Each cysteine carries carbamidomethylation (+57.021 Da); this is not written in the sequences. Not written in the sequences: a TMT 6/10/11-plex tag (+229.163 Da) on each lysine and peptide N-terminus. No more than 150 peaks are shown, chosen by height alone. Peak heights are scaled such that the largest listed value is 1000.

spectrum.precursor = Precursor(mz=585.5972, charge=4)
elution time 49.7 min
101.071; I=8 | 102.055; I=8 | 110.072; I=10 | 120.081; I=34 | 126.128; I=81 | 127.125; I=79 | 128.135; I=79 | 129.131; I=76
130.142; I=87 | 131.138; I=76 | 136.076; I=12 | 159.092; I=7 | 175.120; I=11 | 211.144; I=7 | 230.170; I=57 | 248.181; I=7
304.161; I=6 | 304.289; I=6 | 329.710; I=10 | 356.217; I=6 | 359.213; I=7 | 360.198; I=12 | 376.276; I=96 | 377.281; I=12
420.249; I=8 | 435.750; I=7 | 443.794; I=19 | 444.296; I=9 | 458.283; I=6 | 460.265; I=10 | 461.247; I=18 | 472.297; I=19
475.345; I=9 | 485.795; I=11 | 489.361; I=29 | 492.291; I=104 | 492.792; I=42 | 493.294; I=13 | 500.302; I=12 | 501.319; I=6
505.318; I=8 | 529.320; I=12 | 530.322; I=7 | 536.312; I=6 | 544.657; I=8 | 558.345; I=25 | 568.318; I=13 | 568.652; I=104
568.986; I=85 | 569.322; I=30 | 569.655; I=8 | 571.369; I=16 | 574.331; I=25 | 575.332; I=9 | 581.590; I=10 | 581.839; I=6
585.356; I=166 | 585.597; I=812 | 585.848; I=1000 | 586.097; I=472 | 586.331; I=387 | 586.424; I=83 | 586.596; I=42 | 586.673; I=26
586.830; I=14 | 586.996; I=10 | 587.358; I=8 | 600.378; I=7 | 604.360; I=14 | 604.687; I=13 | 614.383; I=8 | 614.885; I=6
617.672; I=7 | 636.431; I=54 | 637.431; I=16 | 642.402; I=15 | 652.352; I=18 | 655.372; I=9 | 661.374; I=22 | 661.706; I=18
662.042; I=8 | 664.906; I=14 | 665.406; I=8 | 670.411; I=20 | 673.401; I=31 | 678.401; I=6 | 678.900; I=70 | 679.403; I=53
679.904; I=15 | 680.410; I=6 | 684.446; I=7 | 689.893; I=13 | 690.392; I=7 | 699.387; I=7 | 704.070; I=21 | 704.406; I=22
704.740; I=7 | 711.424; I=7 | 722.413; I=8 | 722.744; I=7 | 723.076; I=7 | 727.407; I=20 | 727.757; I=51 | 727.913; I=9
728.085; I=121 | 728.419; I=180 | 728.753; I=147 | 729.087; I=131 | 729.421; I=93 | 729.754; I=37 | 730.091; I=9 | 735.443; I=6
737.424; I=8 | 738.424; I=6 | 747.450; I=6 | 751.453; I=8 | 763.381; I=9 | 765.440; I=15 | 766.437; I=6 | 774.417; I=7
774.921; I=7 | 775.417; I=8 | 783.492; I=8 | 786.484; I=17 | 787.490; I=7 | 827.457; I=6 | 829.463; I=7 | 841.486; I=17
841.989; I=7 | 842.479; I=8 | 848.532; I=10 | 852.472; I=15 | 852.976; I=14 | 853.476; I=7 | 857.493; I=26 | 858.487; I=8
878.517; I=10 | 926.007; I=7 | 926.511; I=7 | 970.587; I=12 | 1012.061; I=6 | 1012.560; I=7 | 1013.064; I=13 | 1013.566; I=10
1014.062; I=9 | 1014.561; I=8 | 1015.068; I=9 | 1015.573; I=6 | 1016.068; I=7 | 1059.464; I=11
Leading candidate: GIEKPPFELPDFIK and a sodium ion in place of a proton (+21.982 Da), position not fixed by the fragments (confidence 90%)
From protein: Splicing factor 3b, subunit 2 (Predicted), isoform CRA_a (Sf3b2, A6HZ38); Protein's organism: Rattus norvegicus; Observed mass: 2338.360 Da
Peak assignments: [(102.055, "Imm-E"), (120.081, "Imm-F"), (126.128, "reporter"), (127.125, "reporter"), (128.135, "reporter"), (129.131, "reporter"), (130.142, "reporter"), (131.138, "reporter"), (230.170, "intact tag"), (376.276, "y1"), (377.281, "y1 isotope"), (435.750, "y5^2+"), (443.794, "b4^2+"), (444.296, "b4^2+ isotope"), (489.361, "y2"), (492.291, "y6^2+"), (492.792, "y6^2+ isotope"), (493.294, "y6^2+ 2nd isotope"), (501.319, "a3"), (529.320, "b3"), (530.322, "b3 isotope"), (585.597, "parent^4+"), (585.848, "parent^4+ isotope"), (586.097, "parent^4+ 2nd isotope"), (604.360, "y11^3+"), (614.383, "b7^2+"), (614.885, "b7^2+ isotope"), (636.431, "y3"), (637.431, "y3 isotope"), (678.900, "b8^2+"), (679.403, "b8^2+ isotope"), (679.904, "b8^2+ 2nd isotope"), (680.410, "b8^2+ 3rd isotope"), (727.407, "y10^2+"), (727.913, "y10^2+ isotope"), (735.443, "b9^2+"), (852.472, "b11^2+"), (852.976, "b11^2+ isotope"), (853.476, "b11^2+ 2nd isotope"), (926.007, "b12^2+"), (926.511, "b12^2+ isotope")]

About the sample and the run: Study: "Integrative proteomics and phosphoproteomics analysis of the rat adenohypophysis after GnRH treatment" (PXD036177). The biological material was derived from Rattus norvegicus. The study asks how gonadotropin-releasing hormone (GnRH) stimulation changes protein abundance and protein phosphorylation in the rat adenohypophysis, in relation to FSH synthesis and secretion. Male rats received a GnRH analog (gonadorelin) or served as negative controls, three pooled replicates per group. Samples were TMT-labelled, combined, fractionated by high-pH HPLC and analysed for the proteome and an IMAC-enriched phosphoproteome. Sample conditions: material: adenohypophysis; multiplexed conditions: negative control and GnRH (gonadorelin) treated. Digest: trypsin. Note that the data were acquired on Q Exactive HF with HCD fragmentation.